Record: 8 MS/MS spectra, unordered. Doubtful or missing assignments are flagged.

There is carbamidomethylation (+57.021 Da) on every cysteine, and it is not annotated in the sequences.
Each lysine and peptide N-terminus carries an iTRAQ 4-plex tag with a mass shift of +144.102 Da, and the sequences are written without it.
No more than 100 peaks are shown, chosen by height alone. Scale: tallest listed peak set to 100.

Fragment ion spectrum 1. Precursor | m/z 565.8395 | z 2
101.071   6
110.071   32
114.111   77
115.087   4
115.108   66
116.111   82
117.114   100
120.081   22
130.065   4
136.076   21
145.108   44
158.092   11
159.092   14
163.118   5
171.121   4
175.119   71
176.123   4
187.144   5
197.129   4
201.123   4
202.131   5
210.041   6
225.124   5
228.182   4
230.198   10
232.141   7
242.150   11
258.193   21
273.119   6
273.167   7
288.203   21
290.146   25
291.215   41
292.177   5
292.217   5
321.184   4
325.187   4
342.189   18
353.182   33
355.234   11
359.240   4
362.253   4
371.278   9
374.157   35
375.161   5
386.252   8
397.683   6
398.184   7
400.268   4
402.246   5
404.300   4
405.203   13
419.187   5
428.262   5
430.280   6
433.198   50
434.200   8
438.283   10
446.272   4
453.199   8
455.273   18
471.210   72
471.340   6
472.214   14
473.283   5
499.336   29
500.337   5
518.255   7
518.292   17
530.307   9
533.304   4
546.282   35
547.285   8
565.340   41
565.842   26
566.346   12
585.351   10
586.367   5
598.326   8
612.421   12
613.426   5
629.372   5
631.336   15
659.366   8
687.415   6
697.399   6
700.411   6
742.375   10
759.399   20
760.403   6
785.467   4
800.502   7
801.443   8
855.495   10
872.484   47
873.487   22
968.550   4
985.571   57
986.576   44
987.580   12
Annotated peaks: 175.119 y1; 290.146 y2; 419.187 y3; 518.255 y4; 631.336 y5; 759.399 y6; 872.484 y7; 258.193 b1; 371.278 b2; 499.336 b3; 612.421 b4; 158.092 y1-NH3; 273.119 y2-NH3; 742.375 y6-NH3; 230.198 a1; 471.340 a3; 565.340 parent²⁺; 355.234 int. LQL; 101.071 immonium Q; 145.108 cleaved tag; 114.111 reporter ion; 115.108 reporter ion; 116.111 reporter ion; 117.114 reporter ion; 176.123 y1+i; 500.337 b3+i; 565.842 parent²⁺+i; 566.346 parent²⁺+2i; 613.426 b4+i; 760.403 y6+i; 873.487 y7+i
Candidates, best first:
1. LLQLVEDR at M+1 | 0.99
Elemental formula: C47[13C]3H88N13[15N]O15
Calculated monoisotopic mass: 1128.6625 Da
From protein: Probable ATP-dependent RNA helicase DDX5 (Ddx5, Q61656)
Residues: 471-478

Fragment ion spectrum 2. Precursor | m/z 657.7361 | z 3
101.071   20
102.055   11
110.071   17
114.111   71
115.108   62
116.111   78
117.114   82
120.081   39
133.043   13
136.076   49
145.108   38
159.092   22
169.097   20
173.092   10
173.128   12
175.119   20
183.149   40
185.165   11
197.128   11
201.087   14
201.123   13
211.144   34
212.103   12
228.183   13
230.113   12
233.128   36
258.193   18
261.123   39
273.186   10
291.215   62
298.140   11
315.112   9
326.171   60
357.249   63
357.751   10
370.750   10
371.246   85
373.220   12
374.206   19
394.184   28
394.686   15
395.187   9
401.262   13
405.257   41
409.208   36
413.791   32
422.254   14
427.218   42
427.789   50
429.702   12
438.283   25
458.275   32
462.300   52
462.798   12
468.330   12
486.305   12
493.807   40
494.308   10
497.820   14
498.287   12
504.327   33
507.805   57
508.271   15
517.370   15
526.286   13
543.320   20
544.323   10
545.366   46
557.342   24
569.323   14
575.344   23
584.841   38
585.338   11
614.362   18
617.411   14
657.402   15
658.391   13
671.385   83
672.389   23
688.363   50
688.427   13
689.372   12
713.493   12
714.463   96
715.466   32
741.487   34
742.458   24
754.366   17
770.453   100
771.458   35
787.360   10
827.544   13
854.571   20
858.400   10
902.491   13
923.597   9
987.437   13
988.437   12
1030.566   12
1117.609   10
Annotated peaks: 291.215 y1; 405.257 y2; 504.327 y3; 617.411 y4; 714.463 y5; 827.544 y6; 258.193 b1; 458.275 b3; 557.342 b4; 614.362 b5; 671.385 b6; 770.453 b7; 1030.566 b9; 923.597 y7-NH3; 742.458 a7; 657.402 parent³⁺; 374.206 int. PYL; 102.055 immonium E; 136.076 immonium Y; 145.108 cleaved tag; 114.111 reporter ion; 115.108 reporter ion; 116.111 reporter ion; 117.114 reporter ion; 672.389 b6+i; 715.466 y5+i; 771.458 b7+i
Candidates, best first:
1. IAEVGGVPYLLPLVNK at M+1 | 0.99
Elemental formula: C88[13C]6H156N20[15N]2O23
Calculated monoisotopic mass: 1969.1856 Da

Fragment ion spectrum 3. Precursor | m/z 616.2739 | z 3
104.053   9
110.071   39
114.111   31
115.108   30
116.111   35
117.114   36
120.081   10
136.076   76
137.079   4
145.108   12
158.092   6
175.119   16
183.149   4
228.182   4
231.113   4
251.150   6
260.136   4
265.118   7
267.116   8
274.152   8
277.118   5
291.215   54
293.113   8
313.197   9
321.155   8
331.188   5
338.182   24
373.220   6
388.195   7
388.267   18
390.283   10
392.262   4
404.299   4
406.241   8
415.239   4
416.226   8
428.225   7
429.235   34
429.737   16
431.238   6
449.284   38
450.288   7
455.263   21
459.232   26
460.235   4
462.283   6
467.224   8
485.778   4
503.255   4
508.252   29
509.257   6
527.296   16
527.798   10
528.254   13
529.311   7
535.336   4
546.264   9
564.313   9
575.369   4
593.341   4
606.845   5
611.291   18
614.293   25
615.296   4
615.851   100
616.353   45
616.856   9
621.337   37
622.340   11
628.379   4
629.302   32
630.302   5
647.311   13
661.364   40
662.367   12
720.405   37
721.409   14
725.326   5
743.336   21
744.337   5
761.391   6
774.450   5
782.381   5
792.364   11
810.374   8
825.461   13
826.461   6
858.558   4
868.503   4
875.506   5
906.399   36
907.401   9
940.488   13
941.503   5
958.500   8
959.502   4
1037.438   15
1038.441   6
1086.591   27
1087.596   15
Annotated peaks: 175.119 y1; 338.182 y2; 467.224 y3; 614.293 y4; 743.336 y5; 906.399 y6; 1037.438 y7; 260.136 b1; 388.195 b3; 459.232 b4; 546.264 b5; 647.311 b6; 810.374 b7; 158.092 y1-NH3; 321.155 y2-NH3; 725.326 y5-H2O; 528.254 b5-H2O; 629.302 b6-H2O; 792.364 b7-H2O; 431.238 a4; 782.381 a7; 104.053 immonium M; 120.081 immonium F; 136.076 immonium Y; 145.108 cleaved tag; 114.111 reporter ion; 115.108 reporter ion; 116.111 reporter ion; 117.114 reporter ion; 137.079 immonium Y+i; 460.235 b4+i; 615.296 y4+i; 630.302 b6-H2O+i; 744.337 y5+i; 907.401 y6+i; 1038.441 y7+i
Candidates, best first:
1. DAGASTYMYEFEYR | 0.99
Elemental formula: C80[13C]3H115N18[15N]O27S
Calculated monoisotopic mass: 1845.8002 Da
Error: -0.2 ppm
From protein: Carboxylesterase 1D (Ces1d, Q8VCT4)
Residues: 437-450

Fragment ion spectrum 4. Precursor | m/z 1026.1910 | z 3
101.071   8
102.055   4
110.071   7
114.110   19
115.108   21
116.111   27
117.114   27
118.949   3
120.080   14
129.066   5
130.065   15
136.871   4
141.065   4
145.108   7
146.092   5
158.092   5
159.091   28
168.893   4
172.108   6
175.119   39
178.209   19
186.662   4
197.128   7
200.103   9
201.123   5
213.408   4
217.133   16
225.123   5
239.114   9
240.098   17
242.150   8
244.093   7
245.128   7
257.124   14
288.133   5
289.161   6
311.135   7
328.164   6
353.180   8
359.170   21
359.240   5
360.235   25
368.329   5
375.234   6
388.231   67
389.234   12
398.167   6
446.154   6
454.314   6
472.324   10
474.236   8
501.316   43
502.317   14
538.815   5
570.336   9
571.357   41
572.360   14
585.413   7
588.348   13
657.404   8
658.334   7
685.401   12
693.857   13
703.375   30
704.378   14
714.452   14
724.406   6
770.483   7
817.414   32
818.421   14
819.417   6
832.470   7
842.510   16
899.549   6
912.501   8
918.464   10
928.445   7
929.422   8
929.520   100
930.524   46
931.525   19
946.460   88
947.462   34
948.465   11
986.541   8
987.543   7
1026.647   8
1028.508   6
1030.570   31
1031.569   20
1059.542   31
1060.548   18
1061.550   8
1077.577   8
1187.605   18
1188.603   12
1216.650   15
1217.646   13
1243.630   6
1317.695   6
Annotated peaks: 175.119 y1; 375.234 y3; 571.357 y5; 685.401 y6; 832.470 y7; 929.520 y8; 1030.570 y9; 1216.650 y10; 1317.695 y11; 289.161 b2; 388.231 b3; 501.316 b4; 588.348 b5; 703.375 b6; 817.414 b7; 946.460 b8; 1059.542 b9; 1187.605 b10; 158.092 y1-NH3; 912.501 y8-NH3; 570.336 b5-H2O; 928.445 b8-H2O; 360.235 a3; 918.464 a8; 172.108 int. QA-CO; 197.128 int. PV; 200.103 int. QA; 201.123 int. IS; 217.133 int. PF-CO; 242.150 int. LQ; 244.093 int. NE; 245.128 int. PF; 257.124 int. QQ; 288.133 int. TW; 328.164 int. QQA; 359.170 int. PFN; 446.154 int. SDNE; 101.071 immonium Q; 102.055 immonium E; 120.080 immonium F; 159.091 immonium W; 145.108 cleaved tag; 114.110 reporter ion; 115.108 reporter ion; 116.111 reporter ion; 117.114 reporter ion; 389.234 b3+i; 502.317 b4+i; 572.360 y5+i; 704.378 b6+i; 818.421 b7+i; 819.417 b7+2i; 930.524 y8+i; 931.525 y8+2i; 947.462 b8+i; 948.465 b8+2i; 1031.569 y9+i; 1060.548 b9+i; 1061.550 b9+2i; 1188.603 b10+i; 1217.646 y10+i
Candidates, best first:
1. SGVISDNELQQALSN(deam)GTWTPFNPVTVR at M+1 | 0.70
2. SGVISDNELQQALSNGTWTPFNPVTVR at M+2 | 0.20
From protein: Programmed cell death protein 6 (Pdcd6, P12815)
Residues: 40-66

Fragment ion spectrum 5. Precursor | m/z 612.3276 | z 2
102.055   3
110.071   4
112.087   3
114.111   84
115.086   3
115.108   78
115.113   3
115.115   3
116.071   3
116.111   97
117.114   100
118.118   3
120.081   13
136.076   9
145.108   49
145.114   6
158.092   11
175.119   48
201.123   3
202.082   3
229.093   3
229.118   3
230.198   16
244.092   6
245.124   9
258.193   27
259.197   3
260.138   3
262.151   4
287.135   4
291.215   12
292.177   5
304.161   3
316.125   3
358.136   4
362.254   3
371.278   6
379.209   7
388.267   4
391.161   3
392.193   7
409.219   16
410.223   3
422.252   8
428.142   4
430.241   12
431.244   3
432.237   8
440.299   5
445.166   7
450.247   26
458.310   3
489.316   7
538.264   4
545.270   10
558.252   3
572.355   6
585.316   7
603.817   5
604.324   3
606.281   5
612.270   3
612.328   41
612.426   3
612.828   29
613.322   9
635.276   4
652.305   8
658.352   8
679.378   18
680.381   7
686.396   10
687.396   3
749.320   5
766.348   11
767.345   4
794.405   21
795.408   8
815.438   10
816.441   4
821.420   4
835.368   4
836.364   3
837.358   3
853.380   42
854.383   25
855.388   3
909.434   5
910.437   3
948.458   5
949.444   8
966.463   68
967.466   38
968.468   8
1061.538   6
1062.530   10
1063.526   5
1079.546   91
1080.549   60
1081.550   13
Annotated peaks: 175.119 y1; 262.151 y2; 409.219 y3; 538.264 y4; 652.305 y5; 766.348 y6; 853.380 y7; 966.463 y8; 258.193 b1; 371.278 b2; 458.310 b3; 572.355 b4; 686.396 b5; 815.438 b6; 158.092 y1-NH3; 245.124 y2-NH3; 392.193 y3-NH3; 635.276 y5-NH3; 749.320 y6-NH3; 835.368 y7-H2O; 948.458 y8-H2O; 949.444 y8-NH3; 440.299 b3-H2O; 230.198 a1; 603.817 parent-NH3²⁺; 612.328 parent²⁺; 201.123 int. LS; 202.082 int. SN; 229.093 int. NN; 244.092 int. NE; 316.125 int. SNN; 358.136 int. NNE; 391.161 int. NEF; 445.166 int. SNNE; 102.055 immonium E; 112.087 immonium R-NH3; 120.081 immonium F; 145.108 cleaved tag; 114.111 reporter ion; 115.108 reporter ion; 115.113 reporter ion; 115.115 reporter ion; 116.111 reporter ion; 117.114 reporter ion; 118.118 reporter ion+i; 259.197 b1+i; 410.223 y3+i; 604.324 parent-NH3²⁺+i; 612.828 parent²⁺+i; 687.396 b5+i; 767.345 y6+i; 816.441 b6+i; 836.364 y7-H2O+i; 854.383 y7+i; 855.388 y7+2i; 967.466 y8+i; 968.468 y8+2i
Candidates, best first:
1. LLSNNEFSR | 0.99
Elemental formula: C50[13C]3H86N15[15N]O17
Calculated monoisotopic mass: 1222.6428 Da
Error: -1.7 ppm
From protein: Beta-galactosidase (Gm1110, Q0Q237)
Residues: 23-31

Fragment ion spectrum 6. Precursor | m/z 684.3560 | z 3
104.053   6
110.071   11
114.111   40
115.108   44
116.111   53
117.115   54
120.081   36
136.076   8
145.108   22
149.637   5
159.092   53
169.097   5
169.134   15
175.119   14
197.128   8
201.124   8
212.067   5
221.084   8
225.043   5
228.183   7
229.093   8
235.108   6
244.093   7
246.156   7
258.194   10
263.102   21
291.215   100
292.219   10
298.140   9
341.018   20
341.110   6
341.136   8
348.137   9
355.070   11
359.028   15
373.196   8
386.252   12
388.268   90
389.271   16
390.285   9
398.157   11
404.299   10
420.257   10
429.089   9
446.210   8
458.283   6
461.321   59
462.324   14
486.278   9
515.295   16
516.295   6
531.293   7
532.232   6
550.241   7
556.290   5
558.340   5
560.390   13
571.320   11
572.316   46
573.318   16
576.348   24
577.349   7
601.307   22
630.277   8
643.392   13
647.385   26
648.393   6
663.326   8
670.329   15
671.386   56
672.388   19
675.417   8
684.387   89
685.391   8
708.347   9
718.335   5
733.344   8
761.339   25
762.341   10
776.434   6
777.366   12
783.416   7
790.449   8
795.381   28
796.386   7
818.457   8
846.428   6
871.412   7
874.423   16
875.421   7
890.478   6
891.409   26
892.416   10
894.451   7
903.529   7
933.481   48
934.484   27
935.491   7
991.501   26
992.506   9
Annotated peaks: 291.215 y1; 388.268 y2; 550.241 b4; 663.326 b5; 777.366 b6; 891.409 b7; 571.320 y9-H2O²⁺; 532.232 b4-H2O; 298.140 int. PAE; 120.081 immonium F; 145.108 cleaved tag; 114.111 reporter ion; 115.108 reporter ion; 116.111 reporter ion; 117.115 reporter ion; 292.219 y1+i; 389.271 y2+i; 892.416 b7+i
Candidates, best first:
1. SGCTINNPAEFIVDPK at M+1 | 0.75

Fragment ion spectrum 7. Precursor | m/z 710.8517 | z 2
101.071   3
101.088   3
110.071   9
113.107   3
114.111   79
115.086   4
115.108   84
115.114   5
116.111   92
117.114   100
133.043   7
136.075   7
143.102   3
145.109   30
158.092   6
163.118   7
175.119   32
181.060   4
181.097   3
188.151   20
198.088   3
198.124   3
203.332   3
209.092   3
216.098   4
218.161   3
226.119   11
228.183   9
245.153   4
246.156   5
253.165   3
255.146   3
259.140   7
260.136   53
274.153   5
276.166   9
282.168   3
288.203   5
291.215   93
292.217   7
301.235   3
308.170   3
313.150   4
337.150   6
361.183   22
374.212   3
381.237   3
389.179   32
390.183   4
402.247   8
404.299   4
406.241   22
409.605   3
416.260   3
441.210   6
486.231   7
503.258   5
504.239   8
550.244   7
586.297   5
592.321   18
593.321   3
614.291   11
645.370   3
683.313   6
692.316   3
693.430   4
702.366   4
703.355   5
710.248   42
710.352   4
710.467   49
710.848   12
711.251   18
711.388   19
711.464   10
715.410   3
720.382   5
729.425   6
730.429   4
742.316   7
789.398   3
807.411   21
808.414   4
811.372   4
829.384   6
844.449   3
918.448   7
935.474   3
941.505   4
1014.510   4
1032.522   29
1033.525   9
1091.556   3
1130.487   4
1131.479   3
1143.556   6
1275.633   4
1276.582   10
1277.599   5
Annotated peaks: 291.215 y1; 406.241 y2; 592.321 y3; 720.382 y4; 807.411 y5; 935.474 y6; 1032.522 y7; 260.136 b1; 389.179 b2; 486.231 b3; 614.291 b4; 829.384 b6; 1130.487 b8; 702.366 y4-H2O; 703.355 y4-NH3; 789.398 y5-H2O; 918.448 y6-NH3; 1014.510 y7-H2O; 1143.556 y8-H2O; 683.313 b5-H2O; 811.372 b6-H2O; 361.183 a2; 586.297 a4; 710.848 parent²⁺; 198.088 int. QS-H2O; 198.124 int. PQ-CO; 216.098 int. QS; 226.119 int. PQ; 313.150 int. PQS; 441.210 int. PQSQ; 742.316 int. PQSQWD; 101.071 immonium Q; 145.109 cleaved tag; 114.111 reporter ion; 115.108 reporter ion; 115.114 reporter ion; 116.111 reporter ion; 117.114 reporter ion; 292.217 y1+i; 390.183 b2+i; 593.321 y3+i; 808.414 y5+i; 1033.525 y7+i
Candidates, best first:
1. DEPQSQWDK | 0.99
Elemental formula: C56[13C]6H93N15[15N]2O21
Calculated monoisotopic mass: 1419.6874 Da
Error: +1.0 ppm
From protein: Apolipoprotein A-I (Apoa1, Q00623)
Residues: 25-33

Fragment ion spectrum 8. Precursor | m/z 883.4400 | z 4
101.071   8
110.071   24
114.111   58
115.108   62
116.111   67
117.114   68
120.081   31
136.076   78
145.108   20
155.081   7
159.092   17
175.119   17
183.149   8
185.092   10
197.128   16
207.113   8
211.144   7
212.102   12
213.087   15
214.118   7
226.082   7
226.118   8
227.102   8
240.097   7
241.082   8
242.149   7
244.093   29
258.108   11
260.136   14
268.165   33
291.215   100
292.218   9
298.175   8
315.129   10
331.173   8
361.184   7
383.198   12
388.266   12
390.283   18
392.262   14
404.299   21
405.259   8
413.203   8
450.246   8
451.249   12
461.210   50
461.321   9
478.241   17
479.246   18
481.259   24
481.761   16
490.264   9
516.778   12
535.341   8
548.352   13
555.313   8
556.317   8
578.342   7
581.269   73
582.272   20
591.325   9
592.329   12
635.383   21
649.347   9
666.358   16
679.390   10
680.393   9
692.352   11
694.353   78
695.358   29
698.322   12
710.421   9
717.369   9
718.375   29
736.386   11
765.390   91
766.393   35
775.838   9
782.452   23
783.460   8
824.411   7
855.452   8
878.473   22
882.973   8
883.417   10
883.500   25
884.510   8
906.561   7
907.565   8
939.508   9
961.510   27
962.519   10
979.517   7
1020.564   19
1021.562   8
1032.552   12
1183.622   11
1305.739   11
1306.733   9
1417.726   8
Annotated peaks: 291.215 y1; 390.283 y2; 461.321 y3; 548.352 y4; 635.383 y5; 782.452 y6; 1020.564 y8; 1183.622 y9; 1417.726 y11; 260.136 b1; 361.184 b2; 581.269 b4; 694.353 b5; 765.390 b6; 878.473 b7; 979.517 b8; 961.510 b8-H2O; 1032.552 b9-H2O; 666.358 a5; 214.118 int. VN; 226.082 int. NE-H2O; 240.097 int. QE-H2O; 242.149 int. GIA; 244.093 int. NE; 258.108 int. QE; 315.129 int. NEA; 101.071 immonium Q; 110.071 immonium H; 120.081 immonium F; 136.076 immonium Y; 145.108 cleaved tag; 114.111 reporter ion; 115.108 reporter ion; 116.111 reporter ion; 117.114 reporter ion; 292.218 y1+i; 582.272 b4+i; 695.358 b5+i; 766.393 b6+i; 783.460 y6+i; 962.519 b8-H2O+i; 1021.562 y8+i
Candidates, best first:
1. DTYGIALTAYVNEAQEQTSFYHTFSSAVK at M+1 | 0.90
Elemental formula: C154[13C]6H237N37[15N]2O51
Calculated monoisotopic mass: 3528.7293 Da
From protein: Ecto-ADP-ribosyltransferase 3 (Art3, Q8R2G4)
Residues: 92-120

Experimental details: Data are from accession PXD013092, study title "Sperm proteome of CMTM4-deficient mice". Species: Mus musculus. The sample: material: sperm; itraq mix: Cmtm4 knockout and wild type. The peptides result from digestion with trypsin. Tandem mass spectra were obtained on Q Exactive.